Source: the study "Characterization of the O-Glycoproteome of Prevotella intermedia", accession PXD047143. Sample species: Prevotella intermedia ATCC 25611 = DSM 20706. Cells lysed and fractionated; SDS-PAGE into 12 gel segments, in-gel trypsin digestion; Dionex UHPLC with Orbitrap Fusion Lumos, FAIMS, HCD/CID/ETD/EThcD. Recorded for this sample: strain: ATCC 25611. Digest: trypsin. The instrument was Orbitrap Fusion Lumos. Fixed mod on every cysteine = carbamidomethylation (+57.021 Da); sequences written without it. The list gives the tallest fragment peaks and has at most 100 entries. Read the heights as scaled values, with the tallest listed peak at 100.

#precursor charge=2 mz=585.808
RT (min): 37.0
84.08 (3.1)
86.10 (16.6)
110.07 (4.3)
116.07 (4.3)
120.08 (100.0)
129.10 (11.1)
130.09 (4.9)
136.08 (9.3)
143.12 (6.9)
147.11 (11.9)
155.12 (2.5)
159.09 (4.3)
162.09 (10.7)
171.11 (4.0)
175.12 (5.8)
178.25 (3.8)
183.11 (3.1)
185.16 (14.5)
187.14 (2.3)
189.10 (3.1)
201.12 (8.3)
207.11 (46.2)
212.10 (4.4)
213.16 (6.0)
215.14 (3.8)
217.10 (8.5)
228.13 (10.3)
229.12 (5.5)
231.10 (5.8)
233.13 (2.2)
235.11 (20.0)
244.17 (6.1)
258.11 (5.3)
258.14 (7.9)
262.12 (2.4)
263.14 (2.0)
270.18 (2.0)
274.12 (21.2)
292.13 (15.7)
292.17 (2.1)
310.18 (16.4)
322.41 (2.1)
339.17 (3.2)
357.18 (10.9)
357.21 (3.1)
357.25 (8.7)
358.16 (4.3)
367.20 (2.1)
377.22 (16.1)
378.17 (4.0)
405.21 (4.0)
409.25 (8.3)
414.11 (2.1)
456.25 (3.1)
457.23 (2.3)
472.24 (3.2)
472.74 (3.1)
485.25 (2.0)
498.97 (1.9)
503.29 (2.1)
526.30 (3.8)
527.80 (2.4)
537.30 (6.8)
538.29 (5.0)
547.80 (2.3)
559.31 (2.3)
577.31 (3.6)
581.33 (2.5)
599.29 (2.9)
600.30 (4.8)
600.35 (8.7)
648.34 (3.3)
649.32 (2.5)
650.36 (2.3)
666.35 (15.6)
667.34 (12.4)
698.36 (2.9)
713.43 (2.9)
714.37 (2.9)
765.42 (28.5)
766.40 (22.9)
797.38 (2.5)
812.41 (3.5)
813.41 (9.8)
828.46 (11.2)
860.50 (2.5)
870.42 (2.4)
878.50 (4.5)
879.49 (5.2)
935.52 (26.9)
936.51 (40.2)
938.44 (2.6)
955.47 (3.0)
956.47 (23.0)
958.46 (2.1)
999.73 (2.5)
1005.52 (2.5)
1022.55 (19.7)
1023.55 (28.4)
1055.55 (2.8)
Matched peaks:
147.11 y1
310.18 y2
409.25 y3
538.29 y4
667.34 y5
766.40 y6
879.49 y7
936.51 y8
1023.55 y9
235.11 b2
292.13 b3
405.21 b4
129.10 y1-H2O
130.09 y1-NH3
292.17 y2-H2O
649.32 y5-H2O
1005.52 y9-H2O
217.10 b2-H2O
274.12 b3-H2O
207.11 a2
377.22 a4
143.12 internal GL-CO
171.11 internal GL
185.16 internal LV-CO
201.12 internal VE-CO
213.16 internal LV
229.12 internal VE
258.14 internal SGL
263.14 internal VY
270.18 internal GLV
357.21 internal SGLV
358.16 internal VEQ[Deamidated]
457.23 internal VEQ[Deamidated]V
84.08 immonium K-NH3
86.10 immonium L/I
120.08 immonium F
136.08 immonium Y
Best hit: FSGLVEQ[Deamidated]VYK
Certainty: 50%
Next best: FSGLVEQVYK with an M+1 precursor [40%]
Either deamidation, or the instrument picked a heavier isotope.
Neutral mass: 1169.601 Da